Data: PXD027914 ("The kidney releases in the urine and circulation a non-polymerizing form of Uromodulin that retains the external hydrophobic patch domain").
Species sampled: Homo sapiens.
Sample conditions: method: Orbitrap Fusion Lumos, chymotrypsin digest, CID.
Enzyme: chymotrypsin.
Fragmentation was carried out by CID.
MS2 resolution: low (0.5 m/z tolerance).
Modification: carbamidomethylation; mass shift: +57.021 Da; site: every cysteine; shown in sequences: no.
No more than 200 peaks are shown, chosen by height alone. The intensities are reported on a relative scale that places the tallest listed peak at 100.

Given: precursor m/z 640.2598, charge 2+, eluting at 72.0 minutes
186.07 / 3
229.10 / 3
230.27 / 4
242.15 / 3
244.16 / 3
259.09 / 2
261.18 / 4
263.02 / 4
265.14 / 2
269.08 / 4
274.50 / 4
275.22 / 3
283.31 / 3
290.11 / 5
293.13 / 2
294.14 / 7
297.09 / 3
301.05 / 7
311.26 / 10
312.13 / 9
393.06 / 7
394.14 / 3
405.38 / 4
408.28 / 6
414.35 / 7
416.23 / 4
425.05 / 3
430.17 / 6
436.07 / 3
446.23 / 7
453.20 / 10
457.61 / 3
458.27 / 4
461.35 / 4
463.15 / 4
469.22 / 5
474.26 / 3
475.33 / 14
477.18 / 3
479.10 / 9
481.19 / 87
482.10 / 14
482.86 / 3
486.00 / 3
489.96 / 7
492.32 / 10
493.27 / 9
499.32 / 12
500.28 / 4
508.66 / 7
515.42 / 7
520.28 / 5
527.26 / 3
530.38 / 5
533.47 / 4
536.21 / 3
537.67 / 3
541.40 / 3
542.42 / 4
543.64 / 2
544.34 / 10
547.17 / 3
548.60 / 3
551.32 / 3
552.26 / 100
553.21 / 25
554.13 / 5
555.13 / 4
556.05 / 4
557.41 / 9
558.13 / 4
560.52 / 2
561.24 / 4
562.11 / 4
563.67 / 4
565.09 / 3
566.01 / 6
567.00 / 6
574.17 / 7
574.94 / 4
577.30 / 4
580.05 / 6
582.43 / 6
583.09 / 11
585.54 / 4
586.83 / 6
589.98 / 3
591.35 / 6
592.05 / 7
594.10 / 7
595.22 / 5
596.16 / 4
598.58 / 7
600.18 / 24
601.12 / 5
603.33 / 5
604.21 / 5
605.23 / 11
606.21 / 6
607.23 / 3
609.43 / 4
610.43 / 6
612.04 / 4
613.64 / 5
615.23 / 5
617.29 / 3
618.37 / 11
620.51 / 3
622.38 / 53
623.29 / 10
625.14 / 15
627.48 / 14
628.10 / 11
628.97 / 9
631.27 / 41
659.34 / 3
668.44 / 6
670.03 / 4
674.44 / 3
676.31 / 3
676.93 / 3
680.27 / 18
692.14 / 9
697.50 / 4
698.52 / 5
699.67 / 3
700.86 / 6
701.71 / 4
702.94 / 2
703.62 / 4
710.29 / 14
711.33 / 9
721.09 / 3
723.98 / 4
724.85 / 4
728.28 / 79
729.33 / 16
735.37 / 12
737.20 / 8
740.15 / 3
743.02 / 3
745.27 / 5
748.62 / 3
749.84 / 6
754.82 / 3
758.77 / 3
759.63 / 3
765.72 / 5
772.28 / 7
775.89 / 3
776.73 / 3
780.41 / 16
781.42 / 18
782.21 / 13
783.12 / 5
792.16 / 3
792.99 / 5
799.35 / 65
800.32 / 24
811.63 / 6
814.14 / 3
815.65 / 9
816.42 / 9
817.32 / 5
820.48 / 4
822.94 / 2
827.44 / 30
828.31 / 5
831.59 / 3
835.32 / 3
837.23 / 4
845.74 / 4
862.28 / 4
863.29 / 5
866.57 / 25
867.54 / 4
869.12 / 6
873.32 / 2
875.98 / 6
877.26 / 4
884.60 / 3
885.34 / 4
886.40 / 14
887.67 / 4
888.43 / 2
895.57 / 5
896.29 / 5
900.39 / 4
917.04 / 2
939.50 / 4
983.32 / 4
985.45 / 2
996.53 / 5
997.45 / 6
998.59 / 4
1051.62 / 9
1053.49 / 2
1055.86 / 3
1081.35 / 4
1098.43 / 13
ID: SSDYFQAPSDY (confidence 0.99)
Mods: none; Elemental formula: C57H74N12O22; Calculated monoisotopic mass: 1278.5041 Da; Backbone bonds with an ion: 7 of 10; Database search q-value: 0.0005; Species: Homo sapiens; Order not fixed by the main ion series: S1-D3, P8-S9
Explained peaks:
- b3, 290.11
- y2, 297.09
- b4, 453.20
- y4, 481.19
- y4 13C, 482.10
- y5, 552.26
- y5 13C, 553.21
- b5, 600.18
- b5 13C, 601.12
- parent-H2O++, 631.27
- y6, 680.27
- b6-H2O, 710.29
- b6, 728.28
- b6 13C, 729.33
- b7, 799.35
- b7 13C, 800.32
- y7, 827.44
- y7 13C, 828.31
- b10, 1098.43